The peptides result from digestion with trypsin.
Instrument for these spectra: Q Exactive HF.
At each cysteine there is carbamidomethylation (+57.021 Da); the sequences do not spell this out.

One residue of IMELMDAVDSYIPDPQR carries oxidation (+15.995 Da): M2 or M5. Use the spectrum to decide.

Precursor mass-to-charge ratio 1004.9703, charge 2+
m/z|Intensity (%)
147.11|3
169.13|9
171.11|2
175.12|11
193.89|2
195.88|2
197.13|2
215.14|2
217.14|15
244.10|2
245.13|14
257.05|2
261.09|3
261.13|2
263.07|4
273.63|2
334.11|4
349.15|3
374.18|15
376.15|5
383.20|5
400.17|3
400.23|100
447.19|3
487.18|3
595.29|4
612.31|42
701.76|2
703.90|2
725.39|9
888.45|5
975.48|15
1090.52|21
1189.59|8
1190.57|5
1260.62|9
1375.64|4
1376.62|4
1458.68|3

The assignment to M5 agrees with b2 at 245.13 and b3 at 374.18, while the assignment to M2 does not. The modification is assigned to M5: IMELM[Oxidation]DAVDSYIPDPQR.

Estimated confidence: 98%
Fragment ions: 400.23 = y3, 612.31 = y5, 1090.52 = y9, 217.14 = a2, 374.18 = b3, 975.48 = y8, 245.13 = b2, 175.12 = y1, 725.39 = y6, 1260.62 = y11, 1189.59 = y10, 888.45 = y7, 376.15 = internal LM[Oxidation]D, 383.20 = y3-NH3, 595.29 = y10^2, 1376.62 = y12 M+1, 1375.64 = y12, 334.11 = internal M[Oxidation]DA, 263.07 = internal M[Oxidation]D, 447.19 = internal LM[Oxidation]DA, 1458.68 = y13-CH4SO, 261.09 = internal ME, 261.13 = internal LM[Oxidation], 171.11 = internal AV